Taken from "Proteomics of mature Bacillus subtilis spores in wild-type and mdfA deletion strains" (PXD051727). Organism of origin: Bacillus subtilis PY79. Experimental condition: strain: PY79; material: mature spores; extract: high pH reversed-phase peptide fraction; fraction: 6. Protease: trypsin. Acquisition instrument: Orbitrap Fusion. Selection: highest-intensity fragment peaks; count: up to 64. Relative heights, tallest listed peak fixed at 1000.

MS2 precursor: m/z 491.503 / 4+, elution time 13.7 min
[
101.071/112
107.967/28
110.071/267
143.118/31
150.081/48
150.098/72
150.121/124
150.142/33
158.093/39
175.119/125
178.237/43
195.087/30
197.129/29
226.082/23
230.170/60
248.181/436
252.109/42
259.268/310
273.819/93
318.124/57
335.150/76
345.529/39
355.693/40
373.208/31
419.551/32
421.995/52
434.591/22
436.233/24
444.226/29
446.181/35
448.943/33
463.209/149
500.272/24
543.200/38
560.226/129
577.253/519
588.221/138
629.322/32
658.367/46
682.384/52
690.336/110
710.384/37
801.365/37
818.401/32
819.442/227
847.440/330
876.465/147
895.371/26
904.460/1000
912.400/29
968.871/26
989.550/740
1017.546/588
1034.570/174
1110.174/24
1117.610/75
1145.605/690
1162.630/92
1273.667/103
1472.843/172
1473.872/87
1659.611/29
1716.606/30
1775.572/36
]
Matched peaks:
* 175.12 = y1 +R
* 335.15 = y2 +C[+57.0215]
* 463.21 = y3 +Q
* 577.25 = y4 +N
* 690.34 = y5 +L
* 818.40 = y6 +Q
* 710.38 = b4
* 355.69 = b4++
* 847.44 = b5 +H
* 904.46 = b6 +G
* 1017.55 = b7 +L
* 1145.61 = b8 +Q
* 1273.67 = b9 +Q
* 158.09 = y1-NH3
* 318.12 = y2-NH3
* 446.18 = y3-NH3
* 560.23 = y4-NH3
* 801.37 = y6-NH3
* 444.23 = b6-NH3++
* 500.27 = b7-H2O++
* 682.38 = a4
* 819.44 = a5
* 876.47 = a6
* 989.55 = a7
* 1117.61 = a8
* 195.09 = int. HG
* 436.23 = int. QHGL
* 101.07 = Imm-Q
* 110.07 = Imm-H
* 230.17 = tag ion
Sequence: [+229.1629]-HNTQHGLQQLNQC[+57.0215]R
Estimated probability: 99%
PTMs: a TMT 6/10/11-plex tag on the N-terminus and carbamidomethylation on C13
Formula: C77[13C]4H132N29[15N]O25S
Monoisotopic mass: 1961.9805 Da
Share of listed intensity explained: 70%
Bond coverage: 10 of 13
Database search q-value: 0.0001
Source protein: Uncharacterized protein YxeD (yxeD, P54943)
Residues: 2-15
Protein's organism: Bacillus subtilis